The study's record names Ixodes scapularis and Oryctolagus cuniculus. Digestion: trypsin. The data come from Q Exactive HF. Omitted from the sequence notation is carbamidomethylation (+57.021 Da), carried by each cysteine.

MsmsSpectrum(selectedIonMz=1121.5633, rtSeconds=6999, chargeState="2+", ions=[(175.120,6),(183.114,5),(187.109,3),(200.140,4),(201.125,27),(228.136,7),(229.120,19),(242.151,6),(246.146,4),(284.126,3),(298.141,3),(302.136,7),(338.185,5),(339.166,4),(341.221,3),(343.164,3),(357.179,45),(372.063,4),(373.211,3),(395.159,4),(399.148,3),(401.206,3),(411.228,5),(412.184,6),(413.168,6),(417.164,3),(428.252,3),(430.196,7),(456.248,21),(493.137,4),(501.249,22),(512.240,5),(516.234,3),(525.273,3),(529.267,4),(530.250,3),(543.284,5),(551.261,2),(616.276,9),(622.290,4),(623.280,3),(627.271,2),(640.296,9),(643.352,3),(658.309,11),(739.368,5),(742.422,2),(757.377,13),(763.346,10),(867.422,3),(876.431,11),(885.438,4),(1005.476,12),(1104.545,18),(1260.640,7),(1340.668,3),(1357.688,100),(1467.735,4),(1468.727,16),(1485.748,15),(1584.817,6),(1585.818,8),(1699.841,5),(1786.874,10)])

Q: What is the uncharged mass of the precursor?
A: 2241.112 Da, found by subtracting 1.00728 from the m/z and multiplying the difference by 2.

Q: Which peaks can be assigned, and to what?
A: 175.120 y1, 338.185 y2, 501.249 y3, 616.276 y4, 763.346 y5, 876.431 y6, 1005.476 y7, 1104.545 y8, 1260.640 y10, 1357.688 y11, 1485.748 y12, 1584.817 y13, 1699.841 y14, 1786.874 y15, 229.120 b2, 357.179 b3, 456.248 b4, 543.284 b5, 658.309 b6, 757.377 b7, 885.438 b8, 1340.668 y11-NH3, 1467.735 y12-H2O, 1468.727 y12-NH3, 339.166 b3-H2O, 525.273 b5-H2O, 640.296 b6-H2O, 739.368 b7-H2O, 867.422 b8-H2O, 201.125 a2, 428.252 a4, 187.109 internal VS, 200.140 internal QV-CO, 228.136 internal QV, 242.151 internal LQ, 284.126 internal VSD-H2O, 302.136 internal VSD, 341.221 internal LQV, 343.164 internal DVQ, 401.206 internal VSDV, 430.196 internal QVSD, 1585.818 y13 M+1

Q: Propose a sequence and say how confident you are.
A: DLQVSDVQPGVVELFDYYR 99%

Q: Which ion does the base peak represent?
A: The m/z 1357.688 peak is y11, meaning the last 11 residues (PGVVELFDYYR), charge 1+.

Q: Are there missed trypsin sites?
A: Missed cleavages: none.

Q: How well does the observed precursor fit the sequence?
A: Using the theoretical m/z of 1121.5550, one obtains an error of +7.4 ppm.

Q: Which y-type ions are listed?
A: y1, y2, y3, y4, y5, y6, y7, y8, y10, y11, y12, y13, y14 and y15.